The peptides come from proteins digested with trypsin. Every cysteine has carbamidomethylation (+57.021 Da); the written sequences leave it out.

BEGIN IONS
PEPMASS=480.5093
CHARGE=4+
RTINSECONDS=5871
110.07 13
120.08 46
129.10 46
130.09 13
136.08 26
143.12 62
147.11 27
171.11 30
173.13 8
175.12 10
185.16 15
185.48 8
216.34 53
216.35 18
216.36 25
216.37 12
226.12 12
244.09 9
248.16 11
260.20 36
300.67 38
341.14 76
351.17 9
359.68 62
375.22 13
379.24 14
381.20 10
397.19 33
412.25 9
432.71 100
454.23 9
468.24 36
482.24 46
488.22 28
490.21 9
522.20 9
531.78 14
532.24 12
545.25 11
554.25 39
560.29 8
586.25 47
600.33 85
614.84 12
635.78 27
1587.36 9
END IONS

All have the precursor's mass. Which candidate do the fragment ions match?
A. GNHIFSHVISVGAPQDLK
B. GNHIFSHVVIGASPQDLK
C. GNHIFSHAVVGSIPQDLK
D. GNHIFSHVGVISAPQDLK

Candidate C, GNHIFSHAVVGSIPQDLK. b and y ions that find a matching peak: 6 for A, 6 for B, 10 for C and 6 for D.

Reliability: 0.99
Peak annotations: 110.07: immonium H | 120.08: immonium F | 129.10: y1-H2O+ | 130.09: y1-NH3+ | 147.11: y1+ | 260.20: y2+ | 300.67: y5++ | 341.14: int PQD | 375.22: y3+ | 397.19: b7++ | 432.71: b8++ | 454.23: int IPQD | 482.24: b9++ | 531.78: b10++ | 560.29: b11++ | 600.33: y5+